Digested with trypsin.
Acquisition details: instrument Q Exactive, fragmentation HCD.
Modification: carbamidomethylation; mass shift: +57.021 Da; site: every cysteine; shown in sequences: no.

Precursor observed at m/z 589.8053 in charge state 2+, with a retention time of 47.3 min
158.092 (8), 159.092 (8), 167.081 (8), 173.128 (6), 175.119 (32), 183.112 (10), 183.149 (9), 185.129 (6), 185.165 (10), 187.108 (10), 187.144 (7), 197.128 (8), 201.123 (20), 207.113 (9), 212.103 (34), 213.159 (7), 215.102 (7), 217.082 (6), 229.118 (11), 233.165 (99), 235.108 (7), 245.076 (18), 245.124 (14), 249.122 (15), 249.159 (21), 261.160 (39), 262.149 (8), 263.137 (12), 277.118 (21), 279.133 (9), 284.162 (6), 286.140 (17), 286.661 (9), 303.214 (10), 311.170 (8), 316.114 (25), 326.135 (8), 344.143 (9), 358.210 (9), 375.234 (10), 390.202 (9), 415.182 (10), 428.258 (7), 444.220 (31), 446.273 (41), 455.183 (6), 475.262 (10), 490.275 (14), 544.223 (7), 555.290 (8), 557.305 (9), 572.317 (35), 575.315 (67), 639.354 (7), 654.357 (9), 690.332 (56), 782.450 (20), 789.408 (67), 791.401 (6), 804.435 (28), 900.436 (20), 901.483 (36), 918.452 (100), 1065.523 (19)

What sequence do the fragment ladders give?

Neutral mass 1177.596 Da (precursor m/z 589.8053, 2+).

Take water plus a proton (19.018) as the start and read the y series from the C-terminus:
y1 175.119: +156.101 = R
y2 262.149: +87.030 = S
y3 375.234: +113.085 = L/I
y4 446.273: +71.039 = A
y5 575.315: +129.042 = E
y7 789.408: +214.093 = a gap, perhaps D + V
y8 918.452: +129.044 = E
y9 1065.523: +147.071 = F
Beyond the last y ion, up to the whole peptide (MH+): 113.08 = L/I

b series, N-terminal end first, starting from the mass of a proton (1.007):
b2 261.160: +260.153 = a gap, perhaps F + L/I
b3 390.202: +129.042 = E

Combined: LFE[gap 214.093]EALSR. These steps give only the mass of each gap. L is written for L/I.

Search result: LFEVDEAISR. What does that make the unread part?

214.093 = VD (calculated 214.095)
Whole peptide: calculated 1177.598 Da, measured 1177.596.

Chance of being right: 0.99
Explained peaks: 158.092 y1-NH3, 173.128 internal IS-CO, 175.119 y1, 183.112 internal IS-H2O, 185.129 internal AI, 187.108 internal VD-CO, 201.123 internal IS, 215.102 internal VD, 217.082 internal DE-CO, 229.118 internal EV, 233.165 a2, 245.076 internal DE, 245.124 y2-NH3, 249.122 internal FE-CO, 261.160 b2, 262.149 y2, 277.118 internal FE, 316.114 internal DEA, 326.135 internal EVD-H2O, 344.143 internal EVD, 358.210 y3-NH3, 375.234 y3, 390.202 b3, 415.182 internal VDEA, 428.258 y4-H2O, 446.273 y4, 557.305 y5-H2O, 575.315 y5, 789.408 y7, 900.436 y8-H2O, 918.452 y8, 1065.523 y9